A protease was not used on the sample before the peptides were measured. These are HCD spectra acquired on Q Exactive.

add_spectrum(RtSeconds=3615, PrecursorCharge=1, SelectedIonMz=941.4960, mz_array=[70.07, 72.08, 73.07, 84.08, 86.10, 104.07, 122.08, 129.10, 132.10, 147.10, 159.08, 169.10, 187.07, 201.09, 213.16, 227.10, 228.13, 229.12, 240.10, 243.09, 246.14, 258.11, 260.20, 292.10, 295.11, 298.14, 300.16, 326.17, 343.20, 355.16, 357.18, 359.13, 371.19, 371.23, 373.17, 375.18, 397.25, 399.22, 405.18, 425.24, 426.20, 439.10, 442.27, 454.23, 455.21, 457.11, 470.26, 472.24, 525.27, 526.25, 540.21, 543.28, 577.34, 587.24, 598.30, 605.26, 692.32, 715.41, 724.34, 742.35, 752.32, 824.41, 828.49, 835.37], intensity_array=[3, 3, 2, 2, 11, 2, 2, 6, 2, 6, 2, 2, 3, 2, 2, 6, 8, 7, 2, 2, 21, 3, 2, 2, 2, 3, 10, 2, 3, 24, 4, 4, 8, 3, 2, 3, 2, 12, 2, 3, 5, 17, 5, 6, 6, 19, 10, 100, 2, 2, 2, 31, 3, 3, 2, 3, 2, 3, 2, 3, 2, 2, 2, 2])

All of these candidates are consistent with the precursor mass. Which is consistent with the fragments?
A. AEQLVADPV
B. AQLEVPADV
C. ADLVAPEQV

Final answer: C, ADLVAPEQV. Number of matched b and y ions: 2 for A, 1 for B and 9 for C.

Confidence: 99%
Identified fragments: y2 (246.14), y3 (375.18), y4 (472.24), y5 (543.28), b2 (187.07), b3 (300.16), b4 (399.22), b5 (470.26), b8 (824.41), y2-H2O (228.13), y3-H2O (357.18), y4-H2O (454.23), y4-NH3 (455.21), y5-H2O (525.27), y5-NH3 (526.25), a2 (159.08), a4 (371.23), a5 (442.27), int. AP (169.10), int. LV (213.16), int. PE (227.10), int. DL (229.12), int. EQ-H2O (240.10), int. EQ (258.11), int. APE (298.14), int. PEQ (355.16), int. APEQ (426.20), Imm-P (70.07), Imm-V (72.08), Imm-L/I (86.10)